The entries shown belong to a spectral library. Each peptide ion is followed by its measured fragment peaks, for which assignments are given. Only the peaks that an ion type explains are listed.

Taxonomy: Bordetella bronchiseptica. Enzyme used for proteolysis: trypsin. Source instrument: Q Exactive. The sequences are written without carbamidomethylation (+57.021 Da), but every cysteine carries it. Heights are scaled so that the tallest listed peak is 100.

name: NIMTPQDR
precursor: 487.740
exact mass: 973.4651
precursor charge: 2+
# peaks
	101.071=6 immonium Q
	104.054=7 immonium M
	112.087=4 immonium R-NH3
	158.093=5 y1-NH3
	175.119=45 y1
	200.139=100 a2
	228.134=19 b2
	341.145=3 PQD internal
	498.230=10 y4-NH3
	515.258=31 y4
	616.305=20 y5
	729.332=7 y6-H2O
	747.345=58 y6
END
Confidence: secure

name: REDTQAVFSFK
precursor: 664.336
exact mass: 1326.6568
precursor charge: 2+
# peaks
	101.072=14 immonium Q
	102.055=8 immonium E
	112.087=7 immonium R-NH3
	120.081=100 immonium F
	129.103=69 y1-H2O
	130.086=41 y1-NH3
	147.113=59 y1
	207.113=13 FS-CO internal
	235.107=7 FS internal
	276.169=6 y2-H2O
	294.181=26 y2
	315.647=5 b5^2
	351.164=7 b6^2
	381.215=12 y3
	400.699=6 b7^2
	401.179=9 b3
	528.282=12 y4
	630.279=9 b5
	655.333=5 precursor-H2O^2
	673.327=6 a6
	701.325=34 b6
	772.396=16 a7
	800.392=33 b7
	919.460=13 a8
	947.459=12 b8
	1016.484=9 b9-H2O
	1034.486=13 b9
END
Confidence: secure